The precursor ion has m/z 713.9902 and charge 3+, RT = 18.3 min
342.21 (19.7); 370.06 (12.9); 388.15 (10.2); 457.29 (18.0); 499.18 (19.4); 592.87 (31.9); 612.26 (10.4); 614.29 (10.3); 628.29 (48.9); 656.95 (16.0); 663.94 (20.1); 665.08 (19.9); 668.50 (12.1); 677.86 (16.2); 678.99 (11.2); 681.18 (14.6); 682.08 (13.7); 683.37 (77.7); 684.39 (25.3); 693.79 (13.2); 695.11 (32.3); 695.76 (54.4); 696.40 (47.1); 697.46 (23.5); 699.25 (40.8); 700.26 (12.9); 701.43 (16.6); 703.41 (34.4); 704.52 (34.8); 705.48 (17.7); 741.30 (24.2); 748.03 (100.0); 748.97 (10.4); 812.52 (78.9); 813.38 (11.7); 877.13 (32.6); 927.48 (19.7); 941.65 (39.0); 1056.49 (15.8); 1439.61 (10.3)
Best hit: EEEEEAPAAKEDEPEPAAAK
Est. probability: 99%
Modifications: none
Chemical formula: C89H138N22O39
Mass error: -0.2 ppm
Share of listed intensity explained: 59%
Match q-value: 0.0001
Residues the ladder does not order: A6-P7, D12-E13, P14-E15, P16-K20
Peak assignments:
342.21	y4-H2O or y7^2+
370.06	b3-H2O
388.15	b3
457.29	y5
499.18	b4-H2O or y15^3+
592.87	y11^2+
628.29	y12^2+ or y18^3+
663.94	y13^2+
683.37	y7
684.39	y7 isotope
699.25	b6-H2O
700.26	b6-H2O isotope
748.03	y15^2+
812.52	y8 or y16^2+
877.13	y17^2+
927.48	y9
941.65	y18^2+
1056.49	y10
1439.61	b13-H2O

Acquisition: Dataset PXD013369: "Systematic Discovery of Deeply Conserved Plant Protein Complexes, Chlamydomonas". The origin of the sample is Chlamydomonas reinhardtii. Recorded for this sample: run type: fraction series; material: whole cells; fraction: 50. Enzymatic digestion was performed using trypsin. Fragmented using CID. The fragment scans are low resolution (about ±0.5 m/z).